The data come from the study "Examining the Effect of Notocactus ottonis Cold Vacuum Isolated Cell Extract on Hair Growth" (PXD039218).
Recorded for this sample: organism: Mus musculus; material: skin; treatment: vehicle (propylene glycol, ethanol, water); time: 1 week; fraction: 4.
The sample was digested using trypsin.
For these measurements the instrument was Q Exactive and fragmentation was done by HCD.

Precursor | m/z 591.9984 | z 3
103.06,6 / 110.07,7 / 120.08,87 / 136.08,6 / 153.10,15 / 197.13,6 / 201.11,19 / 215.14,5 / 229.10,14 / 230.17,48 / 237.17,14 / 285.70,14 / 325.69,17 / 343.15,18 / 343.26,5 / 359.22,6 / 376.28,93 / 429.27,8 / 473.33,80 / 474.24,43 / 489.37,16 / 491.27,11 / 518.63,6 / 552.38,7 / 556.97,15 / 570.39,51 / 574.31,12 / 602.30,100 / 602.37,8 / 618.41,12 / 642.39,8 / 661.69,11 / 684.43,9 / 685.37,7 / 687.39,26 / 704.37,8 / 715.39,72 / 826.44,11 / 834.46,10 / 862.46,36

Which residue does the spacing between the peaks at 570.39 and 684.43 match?
The match is asparagine (N): gap 114.04, residue mass 114.04.

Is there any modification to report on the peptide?
The answer is yes: a TMT 6/10/11-plex tag on the N-terminus and a TMT 6/10/11-plex tag on K11.

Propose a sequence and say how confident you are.
(tmt)-EDQIFPMNPPK(tmt) (99%)

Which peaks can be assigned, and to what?
y(1)+ +K(tmt): 376.28
y(2)+ +P: 473.33
y(2)++: 237.17
y(3)+ +P: 570.39
y(3)++: 285.70
y(4)+ +N: 684.43
b(1)+ +(tmt)-E: 359.22
b(2)+ +D: 474.24
b(3)+ +Q: 602.30
b(4)+ +I: 715.39
b(5)+ +F: 862.46
y(3)-H2O+: 552.38
a(3)+: 574.31
a(4)+: 687.39
a(5)+: 834.46
int(PM-CO): 201.11
int(PM): 229.10
int(PMN): 343.15
imm(F): 120.08
cleaved tag: 230.17

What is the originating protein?
Myosin-2 (Myh2, G3UW82, Mus musculus), residues 74 to 84.

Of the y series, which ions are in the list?
y1, y2, y3 and y4.

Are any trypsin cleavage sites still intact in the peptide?
No.

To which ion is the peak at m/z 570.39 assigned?
Ion y(3)+ is the peak at m/z 570.39: the last 3 residues (PPK), charge 1+.